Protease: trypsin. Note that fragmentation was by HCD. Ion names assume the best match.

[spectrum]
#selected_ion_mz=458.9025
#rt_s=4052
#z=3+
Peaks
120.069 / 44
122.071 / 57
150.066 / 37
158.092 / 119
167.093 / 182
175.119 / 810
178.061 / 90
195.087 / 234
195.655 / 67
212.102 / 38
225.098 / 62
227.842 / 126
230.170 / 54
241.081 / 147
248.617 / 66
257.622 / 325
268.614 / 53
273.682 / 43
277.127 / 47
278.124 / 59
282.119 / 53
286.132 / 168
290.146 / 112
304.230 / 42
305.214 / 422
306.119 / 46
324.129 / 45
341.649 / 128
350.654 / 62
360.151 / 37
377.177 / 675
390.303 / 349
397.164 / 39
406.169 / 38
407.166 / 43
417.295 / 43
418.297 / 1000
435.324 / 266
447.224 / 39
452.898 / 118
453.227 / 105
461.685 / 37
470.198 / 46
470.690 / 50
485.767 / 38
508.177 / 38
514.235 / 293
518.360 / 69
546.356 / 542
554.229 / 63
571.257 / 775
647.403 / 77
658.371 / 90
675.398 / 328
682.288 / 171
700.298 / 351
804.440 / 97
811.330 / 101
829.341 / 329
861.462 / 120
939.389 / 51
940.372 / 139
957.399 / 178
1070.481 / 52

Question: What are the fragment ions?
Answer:
175.119 → y1 +R
290.146 → y2 +D
377.177 → y3 +S
514.235 → y4 +H
257.622 → y4 2+
571.257 → y5 +G
286.132 → y5 2+
700.298 → y6 +E
350.654 → y6 2+
829.341 → y7 +E
957.399 → y8 +Q
418.297 → b1 +(tmtpro)-L
546.356 → b2 +Q
675.398 → b3 +E
804.440 → b4 +E
861.462 → b5 +G
158.092 → y1-NH3
360.151 → y3-NH3
248.617 → y4-H2O 2+
554.229 → y5-NH3
277.127 → y5-H2O 2+
682.288 → y6-H2O
341.649 → y6-H2O 2+
811.330 → y7-H2O
406.169 → y7-H2O 2+
939.389 → y8-H2O
940.372 → y8-NH3
470.198 → y8-H2O 2+
470.690 → y8-NH3 2+
658.371 → b3-NH3
390.303 → a1
518.360 → a2
647.403 → a3
452.898 → precursor-H2O 3+
453.227 → precursor-NH3 3+
167.093 → internal GH-CO
195.087 → internal GH
225.098 → internal HS
282.119 → internal GHS
306.119 → internal EGH-H2O
324.129 → internal EGH
305.214 → cleaved tag

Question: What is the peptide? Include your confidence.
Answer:
  (tmtpro)-LQEEGHSDR, probability 0.99

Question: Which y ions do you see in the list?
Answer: y1, y2, y3, y4, y5, y6, y7 and y8.

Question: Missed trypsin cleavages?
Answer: Count: 0.